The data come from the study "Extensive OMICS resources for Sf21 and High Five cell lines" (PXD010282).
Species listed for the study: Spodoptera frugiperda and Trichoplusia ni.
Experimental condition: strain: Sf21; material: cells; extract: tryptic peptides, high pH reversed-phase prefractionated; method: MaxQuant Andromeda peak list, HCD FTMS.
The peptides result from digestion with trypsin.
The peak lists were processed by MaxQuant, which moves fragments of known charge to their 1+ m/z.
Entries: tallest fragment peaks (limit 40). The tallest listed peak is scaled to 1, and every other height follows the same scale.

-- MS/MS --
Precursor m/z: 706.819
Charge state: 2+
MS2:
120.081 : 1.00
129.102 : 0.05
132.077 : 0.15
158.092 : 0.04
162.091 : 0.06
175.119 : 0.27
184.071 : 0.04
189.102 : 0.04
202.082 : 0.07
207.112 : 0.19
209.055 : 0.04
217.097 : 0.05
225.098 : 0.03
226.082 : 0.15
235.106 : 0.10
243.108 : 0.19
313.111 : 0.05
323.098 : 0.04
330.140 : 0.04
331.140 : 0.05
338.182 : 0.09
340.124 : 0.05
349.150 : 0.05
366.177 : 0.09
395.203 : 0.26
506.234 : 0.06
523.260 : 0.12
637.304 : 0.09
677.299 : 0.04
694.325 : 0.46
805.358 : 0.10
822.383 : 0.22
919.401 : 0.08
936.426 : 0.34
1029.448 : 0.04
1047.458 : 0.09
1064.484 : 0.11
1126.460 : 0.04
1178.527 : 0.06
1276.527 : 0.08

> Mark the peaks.
y1+ +R 175.119; y2+ +Y 338.182; y3+ +G 395.203; y4+ +Q 523.260; y5+ +N 637.304; y6+ +G 694.325; y7+ +Q 822.383; y8+ +N 936.426; y9+ +Q 1064.484; y10+ +N 1178.527; b2+ +FS 235.106; b3+ +N 349.150; y1-NH3+ 158.092; y4-NH3+ 506.234; y6-NH3+ 677.299; y7-NH3+ 805.358; y8-NH3+ 919.401; y9-NH3+ 1047.458; b2-H2O+ 217.097; b3-H2O+ 331.140; a2+ 207.112; internal SN-H2O 184.071; internal SN 202.082; internal NQ 243.108; internal SNQ 330.140; imm. F 120.081

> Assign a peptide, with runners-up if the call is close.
{"FSNQNQGNQGYR": "firm, 99%"}